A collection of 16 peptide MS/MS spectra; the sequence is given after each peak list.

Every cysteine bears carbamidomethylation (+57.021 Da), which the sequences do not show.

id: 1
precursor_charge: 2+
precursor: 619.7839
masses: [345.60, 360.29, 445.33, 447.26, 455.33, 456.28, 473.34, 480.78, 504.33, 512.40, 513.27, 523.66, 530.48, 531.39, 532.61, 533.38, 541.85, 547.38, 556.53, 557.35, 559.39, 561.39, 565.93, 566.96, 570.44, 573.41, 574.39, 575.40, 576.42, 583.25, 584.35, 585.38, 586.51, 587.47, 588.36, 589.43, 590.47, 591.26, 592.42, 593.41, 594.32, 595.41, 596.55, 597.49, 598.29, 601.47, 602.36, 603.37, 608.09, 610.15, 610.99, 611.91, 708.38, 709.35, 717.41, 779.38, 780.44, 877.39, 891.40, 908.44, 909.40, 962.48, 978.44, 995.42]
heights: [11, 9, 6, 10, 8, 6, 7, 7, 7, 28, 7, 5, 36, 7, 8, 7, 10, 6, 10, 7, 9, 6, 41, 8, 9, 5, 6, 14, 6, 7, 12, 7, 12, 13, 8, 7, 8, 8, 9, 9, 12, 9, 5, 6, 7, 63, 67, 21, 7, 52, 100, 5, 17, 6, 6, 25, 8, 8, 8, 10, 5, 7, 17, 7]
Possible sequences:
  VGSSEANFDNAK - 0.99
Chemical formula: C51H79N15O21
Share of listed intensity explained: 27%
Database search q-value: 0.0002
Order not fixed by the main ion series: D9-K12
Fragment matches: y4 (447.26) | y10++ (541.85) | y11++ (570.44) | y5 (594.32) | parent-H2O++ (610.99) | y6 (708.38) | y6 iso1 (709.35) | y7 (779.38) | y7 iso1 (780.44) | y8-NH3 (891.40) | y8 (908.44) | y8 iso1 (909.40) | y9-NH3 (978.44) | y9 (995.42)

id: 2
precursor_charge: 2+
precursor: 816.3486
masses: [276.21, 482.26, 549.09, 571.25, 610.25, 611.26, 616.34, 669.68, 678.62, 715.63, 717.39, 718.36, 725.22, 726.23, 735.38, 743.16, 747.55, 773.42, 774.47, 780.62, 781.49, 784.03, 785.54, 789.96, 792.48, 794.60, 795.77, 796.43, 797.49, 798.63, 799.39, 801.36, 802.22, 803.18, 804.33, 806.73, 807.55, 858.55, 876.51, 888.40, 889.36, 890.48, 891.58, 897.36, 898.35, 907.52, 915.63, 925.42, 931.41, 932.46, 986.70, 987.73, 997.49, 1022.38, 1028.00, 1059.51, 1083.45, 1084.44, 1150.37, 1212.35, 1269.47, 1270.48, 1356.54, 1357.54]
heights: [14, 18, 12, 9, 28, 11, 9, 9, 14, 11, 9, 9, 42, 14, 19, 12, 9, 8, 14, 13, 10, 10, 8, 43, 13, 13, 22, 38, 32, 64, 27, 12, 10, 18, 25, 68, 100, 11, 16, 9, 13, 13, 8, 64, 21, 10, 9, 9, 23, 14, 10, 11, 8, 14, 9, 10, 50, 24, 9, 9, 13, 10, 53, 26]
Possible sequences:
  FQSGEWTADQCFR - 0.99
Chemical formula: C71H98N20O23S
Share of listed intensity explained: 50%
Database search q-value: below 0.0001
Order not fixed by the main ion series: F1-Q2, C11-R13
Fragment matches: b2 (276.21) | y3 (482.26) | b5 (549.09) | y4 (610.25) | y4 iso1 (611.26) | b6-H2O (717.39) | b6-NH3 (718.36) | y5 (725.22) | y5 iso1 (726.23) | b6 (735.38) | y6 (796.43) | parent-H2O++ (807.55) | b8-H2O (889.36) | y7 (897.36) | y7 iso1 (898.35) | b8 (907.52) | b9 (1022.38) | y8 (1083.45) | y8 iso1 (1084.44) | b10 (1150.37) | y9 (1212.35) | y10 (1269.47) | y10 iso1 (1270.48) | y11 (1356.54) | y11 iso1 (1357.54)

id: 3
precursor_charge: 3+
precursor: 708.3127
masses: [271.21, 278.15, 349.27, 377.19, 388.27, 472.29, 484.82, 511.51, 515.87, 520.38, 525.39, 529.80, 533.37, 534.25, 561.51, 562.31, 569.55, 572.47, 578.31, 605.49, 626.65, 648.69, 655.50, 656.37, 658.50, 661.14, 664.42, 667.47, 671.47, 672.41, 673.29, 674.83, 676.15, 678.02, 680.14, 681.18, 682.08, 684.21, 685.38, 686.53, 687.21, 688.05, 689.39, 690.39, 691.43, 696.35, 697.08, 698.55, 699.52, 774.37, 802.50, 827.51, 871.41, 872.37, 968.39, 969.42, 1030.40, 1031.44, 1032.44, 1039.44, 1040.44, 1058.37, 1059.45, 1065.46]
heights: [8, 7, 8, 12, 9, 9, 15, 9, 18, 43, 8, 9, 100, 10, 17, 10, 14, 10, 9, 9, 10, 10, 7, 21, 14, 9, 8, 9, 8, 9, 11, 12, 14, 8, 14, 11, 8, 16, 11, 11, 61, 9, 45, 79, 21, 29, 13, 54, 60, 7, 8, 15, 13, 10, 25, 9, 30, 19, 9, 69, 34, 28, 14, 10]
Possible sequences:
  LAGHTDTMSSGPPPYSSM(ox)DR - 0.99
Chemical formula: C87H135N25O33S2
Share of listed intensity explained: 26%
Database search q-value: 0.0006
Order not fixed by the main ion series: L1-T7, S10-G11, Y15-R20
Fragment matches: y8++ (484.82) | b11++ (529.80) | y9++ (533.37) | b12++ (578.31) | y11++ (605.49) | y12++ (648.69) | b7 (696.35) | y6 (774.37) | b8 (827.51) | y7 (871.41) | y7 iso1 (872.37) | y8 (968.39) | y8 iso1 (969.42) | b11 (1058.37) | b11 iso1 (1059.45) | y9 (1065.46)

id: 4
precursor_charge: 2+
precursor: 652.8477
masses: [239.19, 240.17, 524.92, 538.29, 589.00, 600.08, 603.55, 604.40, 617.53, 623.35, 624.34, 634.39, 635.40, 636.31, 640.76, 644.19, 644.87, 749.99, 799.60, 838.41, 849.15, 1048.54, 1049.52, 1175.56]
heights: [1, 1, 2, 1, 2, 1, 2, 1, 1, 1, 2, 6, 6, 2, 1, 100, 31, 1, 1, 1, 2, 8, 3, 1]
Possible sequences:
  QKPITFEQGEK - 0.90
Chemical formula: C58H93N15O19
Share of listed intensity explained: 63%
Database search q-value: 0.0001
Order not fixed by the main ion series: P3-K11
Fragment matches: y10++ (589.00) | parent-H2O++ (644.19) | y9 (1048.54) | y9 iso1 (1049.52)

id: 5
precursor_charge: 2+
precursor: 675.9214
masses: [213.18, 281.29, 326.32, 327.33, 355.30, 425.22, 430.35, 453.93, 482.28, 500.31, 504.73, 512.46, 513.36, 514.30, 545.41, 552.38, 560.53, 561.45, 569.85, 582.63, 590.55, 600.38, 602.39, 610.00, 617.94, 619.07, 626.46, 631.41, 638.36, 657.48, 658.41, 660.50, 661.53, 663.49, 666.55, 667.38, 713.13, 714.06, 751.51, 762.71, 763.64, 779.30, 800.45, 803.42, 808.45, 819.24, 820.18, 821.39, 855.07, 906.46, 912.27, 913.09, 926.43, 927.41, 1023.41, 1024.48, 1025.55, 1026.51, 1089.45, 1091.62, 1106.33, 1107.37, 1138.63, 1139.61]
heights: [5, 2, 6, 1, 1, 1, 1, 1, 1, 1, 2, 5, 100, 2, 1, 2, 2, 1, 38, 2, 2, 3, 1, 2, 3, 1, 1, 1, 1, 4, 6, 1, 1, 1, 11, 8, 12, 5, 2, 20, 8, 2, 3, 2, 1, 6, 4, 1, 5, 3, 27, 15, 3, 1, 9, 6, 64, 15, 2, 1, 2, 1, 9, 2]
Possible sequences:
  VIIPQEAGLAVLK - 0.99
Chemical formula: C63H111N15O17
Share of listed intensity explained: 53%
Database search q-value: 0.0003
Order not fixed by the main ion series: V1-I2, P4-Q5, E6-A7, G8-K13
Fragment matches: b2 (213.18) | b3 (326.32) | y10++ (513.36) | y11++ (569.85) | y6 (600.38) | y8 (800.45) | y10 (1025.55) | y10 iso1 (1026.51) | y11 (1138.63) | y11 iso1 (1139.61)

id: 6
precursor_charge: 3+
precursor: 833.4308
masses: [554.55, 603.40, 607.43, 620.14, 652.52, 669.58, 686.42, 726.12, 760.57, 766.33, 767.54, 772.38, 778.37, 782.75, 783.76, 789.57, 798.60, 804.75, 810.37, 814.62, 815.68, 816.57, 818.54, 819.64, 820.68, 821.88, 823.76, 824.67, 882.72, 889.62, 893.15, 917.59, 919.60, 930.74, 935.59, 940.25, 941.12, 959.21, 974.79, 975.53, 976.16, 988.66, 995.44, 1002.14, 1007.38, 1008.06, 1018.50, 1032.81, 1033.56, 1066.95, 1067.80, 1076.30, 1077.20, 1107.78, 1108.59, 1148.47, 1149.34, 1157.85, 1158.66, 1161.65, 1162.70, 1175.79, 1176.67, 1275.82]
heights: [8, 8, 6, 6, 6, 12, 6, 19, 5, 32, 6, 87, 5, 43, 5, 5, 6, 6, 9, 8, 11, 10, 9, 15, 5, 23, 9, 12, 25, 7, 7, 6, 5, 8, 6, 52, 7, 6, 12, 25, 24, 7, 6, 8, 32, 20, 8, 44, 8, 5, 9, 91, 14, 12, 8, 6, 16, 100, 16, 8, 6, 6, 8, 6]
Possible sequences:
  ALYSNADTVILDDPLSALDAHVGK - 0.99
Chemical formula: C110H176N28O38
Share of listed intensity explained: 55%
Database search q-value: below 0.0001
Order not fixed by the main ion series: A1-L2, T8-V9, P14-S16, A17-G23
Fragment matches: y13++ (669.58) | y14++ (726.12) | y22+++ (772.38) | y15++ (782.75) | y8 (810.37) | y17++ (882.72) | b9 (935.59) | y18++ (940.25) | y19++ (975.53) | y20++ (1032.81) | y21++ (1076.30) | y11 (1107.78) | y11 iso1 (1108.59) | y22++ (1157.85) | b11 (1161.65) | b11 iso1 (1162.70) | b23++ (1176.67)

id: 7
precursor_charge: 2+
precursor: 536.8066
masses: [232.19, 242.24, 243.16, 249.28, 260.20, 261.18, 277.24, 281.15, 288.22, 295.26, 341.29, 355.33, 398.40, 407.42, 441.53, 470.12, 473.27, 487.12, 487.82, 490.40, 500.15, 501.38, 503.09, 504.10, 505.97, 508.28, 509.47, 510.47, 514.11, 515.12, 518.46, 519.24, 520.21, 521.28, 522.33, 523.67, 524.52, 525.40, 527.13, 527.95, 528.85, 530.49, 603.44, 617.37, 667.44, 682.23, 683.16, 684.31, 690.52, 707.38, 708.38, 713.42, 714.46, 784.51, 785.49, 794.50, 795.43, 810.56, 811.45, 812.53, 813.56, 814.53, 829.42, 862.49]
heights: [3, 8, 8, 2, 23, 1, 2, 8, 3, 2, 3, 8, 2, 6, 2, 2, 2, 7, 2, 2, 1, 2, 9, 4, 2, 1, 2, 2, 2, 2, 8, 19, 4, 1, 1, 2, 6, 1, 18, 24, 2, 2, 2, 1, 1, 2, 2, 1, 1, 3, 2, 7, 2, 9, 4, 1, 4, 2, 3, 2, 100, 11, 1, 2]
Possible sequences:
  VCPIITELK - 0.99
Chemical formula: C48H85N11O14S
Share of listed intensity explained: 46%
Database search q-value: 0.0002
Order not fixed by the main ion series: V1-C2, P3-I4, T6-K9
Fragment matches: a2 (232.19) | b2-H2O or y2-H2O (242.24) | b2 or y2 (260.20) | y4-NH3 (473.27) | y4 (490.40) | parent-H2O++ (527.95) | y5 (603.44) | y7 (813.56) | y7 iso1 (814.53)

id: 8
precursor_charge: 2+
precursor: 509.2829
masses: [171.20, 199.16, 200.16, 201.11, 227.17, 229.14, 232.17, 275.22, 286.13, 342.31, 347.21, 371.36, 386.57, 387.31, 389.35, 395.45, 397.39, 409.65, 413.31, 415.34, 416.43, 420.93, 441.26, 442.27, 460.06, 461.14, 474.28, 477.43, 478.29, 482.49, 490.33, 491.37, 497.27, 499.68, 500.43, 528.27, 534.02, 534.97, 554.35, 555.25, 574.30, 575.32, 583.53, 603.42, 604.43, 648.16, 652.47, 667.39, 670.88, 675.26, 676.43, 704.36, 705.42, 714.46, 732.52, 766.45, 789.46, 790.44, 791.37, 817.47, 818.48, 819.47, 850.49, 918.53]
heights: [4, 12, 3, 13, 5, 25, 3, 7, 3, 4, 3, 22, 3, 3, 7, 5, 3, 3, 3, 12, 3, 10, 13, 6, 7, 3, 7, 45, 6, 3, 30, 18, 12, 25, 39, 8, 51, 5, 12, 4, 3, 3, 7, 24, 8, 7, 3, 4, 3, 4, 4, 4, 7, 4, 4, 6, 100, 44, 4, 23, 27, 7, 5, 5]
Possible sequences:
  VEGEITTLR - 0.99
Chemical formula: C43H76N12O16
Share of listed intensity explained: 46%
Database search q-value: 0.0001
Order not fixed by the main ion series: T7-R9
Fragment matches: a2 (201.11) | b2 (229.14) | b3 (286.13) | y3-H2O (371.36) | y3 (389.35) | b4 (415.34) | b4 iso1 (416.43) | y4 (490.33) | parent-H2O++ (500.43) | b5 (528.27) | y5 (603.42) | y5 iso1 (604.43) | y6-H2O (714.46) | y6 (732.52) | y7 (789.46) | y7 iso1 (790.44) | y8 (918.53)

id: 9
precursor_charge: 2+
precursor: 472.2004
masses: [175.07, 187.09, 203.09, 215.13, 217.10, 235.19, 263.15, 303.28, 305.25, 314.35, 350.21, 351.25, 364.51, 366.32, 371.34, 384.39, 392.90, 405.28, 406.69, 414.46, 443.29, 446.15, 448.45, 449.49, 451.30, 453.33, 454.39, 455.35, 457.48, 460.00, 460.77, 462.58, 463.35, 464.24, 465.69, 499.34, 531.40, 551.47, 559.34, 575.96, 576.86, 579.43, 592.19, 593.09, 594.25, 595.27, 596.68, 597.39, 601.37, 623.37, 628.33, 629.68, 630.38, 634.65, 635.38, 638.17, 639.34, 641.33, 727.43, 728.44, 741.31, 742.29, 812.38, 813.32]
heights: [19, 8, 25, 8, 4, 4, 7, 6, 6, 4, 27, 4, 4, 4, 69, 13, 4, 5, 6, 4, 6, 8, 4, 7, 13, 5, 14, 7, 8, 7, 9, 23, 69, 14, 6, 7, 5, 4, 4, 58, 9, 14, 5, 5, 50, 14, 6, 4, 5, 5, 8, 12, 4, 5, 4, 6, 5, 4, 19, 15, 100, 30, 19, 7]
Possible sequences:
  MAFMCQR - 0.99
Chemical formula: C38H62N12O10S3
Share of listed intensity explained: 53%
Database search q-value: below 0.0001
Order not fixed by the main ion series: M4-C5, Q6-R7
Fragment matches: y1 or a2 (175.07) | b2 (203.09) | y2 (303.28) | b3 (350.21) | b3 iso1 (351.25) | y5++ (371.34) | y6++ (406.69) | y3-NH3 (446.15) | parent-H2O++ (463.35) | y4 (594.25) | y4 iso1 (595.27) | b5 (641.33) | y5 (741.31) | y5 iso1 (742.29) | y6 (812.38) | y6 iso1 (813.32)

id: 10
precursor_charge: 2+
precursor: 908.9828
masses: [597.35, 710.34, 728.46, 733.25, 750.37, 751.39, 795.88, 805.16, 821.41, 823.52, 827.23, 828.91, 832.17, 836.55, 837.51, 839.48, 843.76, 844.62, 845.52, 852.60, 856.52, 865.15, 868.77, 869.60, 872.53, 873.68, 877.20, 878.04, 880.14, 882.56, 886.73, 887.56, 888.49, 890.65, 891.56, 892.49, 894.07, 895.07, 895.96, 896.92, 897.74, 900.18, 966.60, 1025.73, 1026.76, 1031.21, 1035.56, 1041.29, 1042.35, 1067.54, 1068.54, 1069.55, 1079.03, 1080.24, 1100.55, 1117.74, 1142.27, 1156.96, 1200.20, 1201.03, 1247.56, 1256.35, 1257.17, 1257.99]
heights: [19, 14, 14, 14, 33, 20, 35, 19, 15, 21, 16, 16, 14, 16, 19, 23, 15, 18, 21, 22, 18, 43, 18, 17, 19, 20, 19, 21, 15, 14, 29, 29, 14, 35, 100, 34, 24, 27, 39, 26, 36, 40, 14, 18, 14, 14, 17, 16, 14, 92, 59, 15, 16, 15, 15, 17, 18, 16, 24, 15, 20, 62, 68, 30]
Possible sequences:
  DM(ox)IFNIPFLISYISK - 0.90
Chemical formula: C87H133N17O23S
Share of listed intensity explained: 19%
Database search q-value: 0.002
Order not fixed by the main ion series: D1-I6, P7-F8, S11-K15
Fragment matches: y5 (597.35) | y6 (710.34) | b6-NH3 (733.25) | b6 (750.37) | b6 iso1 (751.39) | y7 (823.52) | parent-H2O++ (900.18) | y9 (1067.54) | y9 iso1 (1068.54)

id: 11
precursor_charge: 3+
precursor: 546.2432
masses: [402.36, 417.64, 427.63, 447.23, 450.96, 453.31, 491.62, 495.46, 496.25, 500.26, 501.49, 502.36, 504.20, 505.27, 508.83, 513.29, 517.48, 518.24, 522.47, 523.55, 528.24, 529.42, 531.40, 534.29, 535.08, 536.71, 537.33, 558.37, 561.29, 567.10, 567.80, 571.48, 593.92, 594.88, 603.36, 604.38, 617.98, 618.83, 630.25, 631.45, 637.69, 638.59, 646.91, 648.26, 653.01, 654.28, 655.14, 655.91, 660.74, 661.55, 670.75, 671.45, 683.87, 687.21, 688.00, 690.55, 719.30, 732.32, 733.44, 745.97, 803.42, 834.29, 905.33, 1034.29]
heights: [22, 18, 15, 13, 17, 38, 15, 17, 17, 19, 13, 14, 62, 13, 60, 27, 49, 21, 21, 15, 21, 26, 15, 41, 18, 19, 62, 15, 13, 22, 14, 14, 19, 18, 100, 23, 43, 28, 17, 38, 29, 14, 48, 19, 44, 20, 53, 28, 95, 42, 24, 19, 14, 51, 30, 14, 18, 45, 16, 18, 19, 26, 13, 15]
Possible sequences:
  WMESNADAEVEDLK - 0.99
Chemical formula: C69H105N17O27S
Share of listed intensity explained: 43%
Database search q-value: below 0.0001
Order not fixed by the main ion series: W1-M2, E11-L13
Fragment matches: y7++ (402.36) | b7++ (417.64) | b3 (447.23) | b8++ (453.31) | y9++ (495.46) | y4 (504.20) | y4 iso1 (505.27) | b9-H2O++ (508.83) | b9++ (517.48) | b4 (534.29) | y5 (603.36) | y5 iso1 (604.38) | b5-H2O (630.25) | b5 (648.26) | y12++ (660.74) | b6 (719.30) | y6 (732.32) | y6 iso1 (733.44) | b13++ (745.97) | y7 (803.42) | b7 (834.29) | b8 (905.33) | b9 (1034.29)

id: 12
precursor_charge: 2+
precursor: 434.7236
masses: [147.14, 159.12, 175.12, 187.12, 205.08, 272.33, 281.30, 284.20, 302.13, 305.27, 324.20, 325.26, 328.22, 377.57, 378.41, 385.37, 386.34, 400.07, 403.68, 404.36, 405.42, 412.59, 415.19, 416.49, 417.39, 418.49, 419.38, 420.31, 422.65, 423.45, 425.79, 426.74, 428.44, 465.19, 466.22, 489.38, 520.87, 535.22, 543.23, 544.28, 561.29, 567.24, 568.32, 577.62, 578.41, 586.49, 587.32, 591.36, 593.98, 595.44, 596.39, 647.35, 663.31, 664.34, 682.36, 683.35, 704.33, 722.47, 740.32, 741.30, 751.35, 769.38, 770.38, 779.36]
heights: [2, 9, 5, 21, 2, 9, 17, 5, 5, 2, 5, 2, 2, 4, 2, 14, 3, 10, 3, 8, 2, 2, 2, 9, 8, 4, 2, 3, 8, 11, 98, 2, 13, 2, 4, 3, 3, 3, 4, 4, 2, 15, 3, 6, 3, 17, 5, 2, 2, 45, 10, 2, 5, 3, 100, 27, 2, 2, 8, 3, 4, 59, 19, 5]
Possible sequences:
  VSDYGTVK - 0.99
Chemical formula: C38H61N9O14
Share of listed intensity explained: 59%
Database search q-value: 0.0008
Order not fixed by the main ion series: G5-V7
Fragment matches: y1 (147.14) | a2 (159.12) | b2 (187.12) | b3 (302.13) | y7++ (385.37) | y4 (404.36) | y4 iso1 (405.42) | parent-H2O++ (425.79) | b4 (465.19) | y5 (567.24) | y5 iso1 (568.32) | y6 (682.36) | y6 iso1 (683.35) | b7-H2O (704.33) | b7 (722.47) | y7-H2O (751.35) | y7 (769.38) | y7 iso1 (770.38)

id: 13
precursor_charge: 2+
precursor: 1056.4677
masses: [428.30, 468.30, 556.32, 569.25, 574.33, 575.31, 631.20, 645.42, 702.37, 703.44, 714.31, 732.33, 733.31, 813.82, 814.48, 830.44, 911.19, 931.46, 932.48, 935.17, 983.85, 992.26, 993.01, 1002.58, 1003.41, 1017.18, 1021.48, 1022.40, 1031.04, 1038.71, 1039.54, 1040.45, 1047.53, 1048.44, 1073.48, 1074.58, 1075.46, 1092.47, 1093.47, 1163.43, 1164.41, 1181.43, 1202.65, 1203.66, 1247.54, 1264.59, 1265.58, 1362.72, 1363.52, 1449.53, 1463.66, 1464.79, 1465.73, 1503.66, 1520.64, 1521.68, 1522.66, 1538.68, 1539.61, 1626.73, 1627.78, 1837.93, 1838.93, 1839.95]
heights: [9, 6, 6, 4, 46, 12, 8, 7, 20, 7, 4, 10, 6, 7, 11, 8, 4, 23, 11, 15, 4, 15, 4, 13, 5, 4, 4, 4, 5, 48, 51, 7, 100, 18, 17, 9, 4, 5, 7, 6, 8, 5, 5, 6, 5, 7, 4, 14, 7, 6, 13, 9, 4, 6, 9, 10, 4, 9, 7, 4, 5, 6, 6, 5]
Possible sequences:
  ENGGQYTCEAATQGAPSDKK - 0.99
Chemical formula: C85H134N26O35S
Share of listed intensity explained: 77%
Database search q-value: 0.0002
Order not fixed by the main ion series: G3-Q5, P16-K20
Fragment matches: b5-H2O (468.30) | y5-H2O (556.32) | y5 (574.33) | y5 iso1 (575.31) | b6-H2O (631.20) | y6 (645.42) | y7 (702.37) | y7 iso1 (703.44) | b7-H2O (732.33) | y15++ (813.82) | y8 (830.44) | y9 (931.46) | y9 iso1 (932.48) | y18++ (935.17) | y19++ (992.26) | y10 (1002.58) | y10 iso1 (1003.41) | b9-H2O (1021.48) | b9-NH3 (1022.40) | b9 (1039.54) | b9 iso1 (1040.45) | parent-H2O++ (1047.53) | y11 (1073.48) | y11 iso1 (1074.58) | b10-H2O (1092.47) | b10-NH3 (1093.47) | b11-H2O (1163.43) | b11-NH3 (1164.41) | b11 (1181.43) | y12 (1202.65) | b12-H2O (1264.59) | y13 (1362.72) | y13 iso1 (1363.52) | b14-H2O (1449.53) | y14 (1463.66) | y14 iso1 (1464.79) | b15-H2O (1520.64) | b15-NH3 (1521.68) | b15-NH3 iso1 (1522.66) | b15 (1538.68) | b15 iso1 (1539.61) | y15 (1626.73) | y15 iso1 (1627.78)

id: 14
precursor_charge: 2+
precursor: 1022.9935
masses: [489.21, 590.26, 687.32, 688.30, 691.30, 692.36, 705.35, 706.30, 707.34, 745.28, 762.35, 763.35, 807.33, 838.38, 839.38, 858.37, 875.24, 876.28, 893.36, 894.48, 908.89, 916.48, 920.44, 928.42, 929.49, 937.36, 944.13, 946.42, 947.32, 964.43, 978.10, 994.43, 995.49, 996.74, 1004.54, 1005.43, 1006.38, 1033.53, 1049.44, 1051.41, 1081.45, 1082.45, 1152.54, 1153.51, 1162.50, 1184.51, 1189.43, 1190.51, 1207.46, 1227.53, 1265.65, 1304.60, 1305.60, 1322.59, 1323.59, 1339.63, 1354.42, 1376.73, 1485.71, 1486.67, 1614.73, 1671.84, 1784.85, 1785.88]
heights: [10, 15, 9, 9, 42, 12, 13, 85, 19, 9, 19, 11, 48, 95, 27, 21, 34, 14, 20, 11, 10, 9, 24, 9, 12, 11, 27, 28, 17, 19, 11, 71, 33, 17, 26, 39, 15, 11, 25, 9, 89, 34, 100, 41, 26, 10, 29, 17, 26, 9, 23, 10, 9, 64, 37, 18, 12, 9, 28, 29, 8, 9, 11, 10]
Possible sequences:
  SANGTEYGLASGVFTTDINK - 0.99
Chemical formula: C88H137N23O33
Share of listed intensity explained: 66%
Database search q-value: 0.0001
Order not fixed by the main ion series: S1-A2, N3-G4, D17-I18, N19-K20
Fragment matches: y4 (489.21) | y5 (590.26) | y6 (691.30) | y6 iso1 (692.36) | y7 (838.38) | y7 iso1 (839.38) | y16++ (858.37) | b9-H2O (875.24) | b9 (893.36) | b9 iso1 (894.48) | y8-NH3 (920.44) | y8 (937.36) | y18++ (944.13) | b10-H2O (946.42) | b10 (964.43) | y9 (994.43) | y9 iso1 (995.49) | b11 (1051.41) | y10 (1081.45) | y10 iso1 (1082.45) | y11 (1152.54) | y11 iso1 (1153.51) | b13-H2O (1189.43) | b13 (1207.46) | y12 (1265.65) | y13-H2O (1304.60) | y13 (1322.59) | y13 iso1 (1323.59) | b14 (1354.42) | y14 (1485.71) | y14 iso1 (1486.67) | y15 (1614.73) | b18 (1784.85) | b18 iso1 (1785.88)

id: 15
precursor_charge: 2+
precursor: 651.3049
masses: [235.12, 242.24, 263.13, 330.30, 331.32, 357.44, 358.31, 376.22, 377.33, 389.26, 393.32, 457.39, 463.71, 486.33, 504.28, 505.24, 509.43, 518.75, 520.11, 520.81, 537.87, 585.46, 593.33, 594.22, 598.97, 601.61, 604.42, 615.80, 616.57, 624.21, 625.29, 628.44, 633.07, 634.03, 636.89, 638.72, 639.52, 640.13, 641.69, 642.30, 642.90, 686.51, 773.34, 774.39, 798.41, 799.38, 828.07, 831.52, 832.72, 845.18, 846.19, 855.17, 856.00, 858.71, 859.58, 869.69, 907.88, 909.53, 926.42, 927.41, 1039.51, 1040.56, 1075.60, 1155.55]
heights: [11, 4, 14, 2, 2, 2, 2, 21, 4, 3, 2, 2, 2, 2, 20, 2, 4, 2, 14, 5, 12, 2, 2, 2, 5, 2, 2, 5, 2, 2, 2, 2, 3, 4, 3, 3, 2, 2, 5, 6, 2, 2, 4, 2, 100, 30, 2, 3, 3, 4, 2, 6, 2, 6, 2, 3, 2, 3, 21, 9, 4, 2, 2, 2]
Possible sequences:
  DFLQPDEFYK - 0.99
Chemical formula: C62H84N12O19
Share of listed intensity explained: 66%
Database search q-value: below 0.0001
Order not fixed by the main ion series: D1-F2, P5-Y9
Fragment matches: a2 (235.12) | b2 (263.13) | b3-H2O (358.31) | b3 (376.22) | b3 iso1 (377.33) | y7++ (463.71) | b4-H2O (486.33) | b4 (504.28) | b4 iso1 (505.24) | y8++ (520.11) | parent-H2O++ (642.30) | y6 (798.41) | y6 iso1 (799.38) | y7 (926.42) | y7 iso1 (927.41) | y8 (1039.51) | y8 iso1 (1040.56) | b9 (1155.55)

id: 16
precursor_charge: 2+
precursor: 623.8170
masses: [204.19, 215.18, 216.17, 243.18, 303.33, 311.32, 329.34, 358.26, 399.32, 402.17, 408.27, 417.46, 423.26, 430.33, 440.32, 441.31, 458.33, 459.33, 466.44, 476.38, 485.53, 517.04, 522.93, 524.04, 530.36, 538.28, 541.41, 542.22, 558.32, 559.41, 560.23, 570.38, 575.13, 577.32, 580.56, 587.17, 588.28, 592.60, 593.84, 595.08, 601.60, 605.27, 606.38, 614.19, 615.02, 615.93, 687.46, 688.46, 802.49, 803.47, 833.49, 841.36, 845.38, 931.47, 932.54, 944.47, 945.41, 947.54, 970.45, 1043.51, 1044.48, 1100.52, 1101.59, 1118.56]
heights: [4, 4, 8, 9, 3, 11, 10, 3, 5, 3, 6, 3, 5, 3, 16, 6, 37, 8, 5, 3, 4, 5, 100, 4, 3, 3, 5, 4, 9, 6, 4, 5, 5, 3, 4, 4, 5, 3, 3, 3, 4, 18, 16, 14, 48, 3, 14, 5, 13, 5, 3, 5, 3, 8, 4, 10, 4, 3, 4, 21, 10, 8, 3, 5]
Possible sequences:
  SDLEDERVVGK - 0.99
Chemical formula: C51H87N15O21
Share of listed intensity explained: 48%
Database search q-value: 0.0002
Order not fixed by the main ion series: S1-D2
Fragment matches: y2 (204.19) | y3 (303.33) | y9++ (522.93) | y5-NH3 (541.41) | y5 (558.32) | b5 (560.23) | parent-H2O++ (615.02) | y6 (687.46) | y6 iso1 (688.46) | y7 (802.49) | y7 iso1 (803.47) | b7 (845.38) | y8 (931.47) | y8 iso1 (932.54) | b8 (944.47) | b8 iso1 (945.41) | b9 (1043.51) | b10 (1100.52) | b10 iso1 (1101.59)

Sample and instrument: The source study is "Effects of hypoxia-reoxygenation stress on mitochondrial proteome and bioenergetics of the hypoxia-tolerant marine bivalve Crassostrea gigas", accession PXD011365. Material from Magallana gigas was analysed. Proteolysis was carried out with trypsin. Fragment tolerance: 0.5 m/z.